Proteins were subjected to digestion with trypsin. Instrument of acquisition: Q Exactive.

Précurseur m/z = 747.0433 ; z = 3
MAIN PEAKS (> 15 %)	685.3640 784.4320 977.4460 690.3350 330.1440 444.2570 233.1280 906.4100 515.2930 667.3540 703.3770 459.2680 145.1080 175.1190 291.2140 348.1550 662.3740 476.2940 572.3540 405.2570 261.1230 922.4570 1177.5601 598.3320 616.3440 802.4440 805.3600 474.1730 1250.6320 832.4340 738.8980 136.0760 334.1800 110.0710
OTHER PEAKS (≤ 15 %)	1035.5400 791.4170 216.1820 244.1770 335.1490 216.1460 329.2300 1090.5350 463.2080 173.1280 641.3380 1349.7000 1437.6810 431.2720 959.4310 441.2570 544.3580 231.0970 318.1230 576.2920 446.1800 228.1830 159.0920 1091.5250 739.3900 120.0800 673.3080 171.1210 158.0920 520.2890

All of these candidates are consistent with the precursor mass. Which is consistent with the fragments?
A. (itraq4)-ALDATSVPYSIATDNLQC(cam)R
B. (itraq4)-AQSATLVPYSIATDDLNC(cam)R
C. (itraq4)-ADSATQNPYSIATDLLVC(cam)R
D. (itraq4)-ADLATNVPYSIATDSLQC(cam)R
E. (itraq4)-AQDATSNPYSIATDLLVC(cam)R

The answer is A.

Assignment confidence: 0.99
Marked peaks: b6-H2O (685.3640); b7-H2O (784.4320); y8 (977.4460); y5 (690.3350); PYS-H2O internal (330.1440); b3 (444.2570); PY-CO internal (233.1280); y7 (906.4100); b4 (515.2930); b6 (703.3770); intact tag (145.1080); y1 (175.1190); PYS internal (348.1550); PY internal (261.1230); y10 (1177.5601); b5-H2O (598.3320); b5 (616.3440); b7 (802.4440); y6 (805.3600); imm(Y) (136.0760); y2 (335.1490); b1 (216.1460); b2 (329.2300); y9 (1090.5350); y3 (463.2080); y12 (1437.6810); y8-H2O (959.4310); y2-NH3 (318.1230); y4 (576.2920); y3-NH3 (446.1800); y5-NH3 (673.3080); y1-NH3 (158.0920)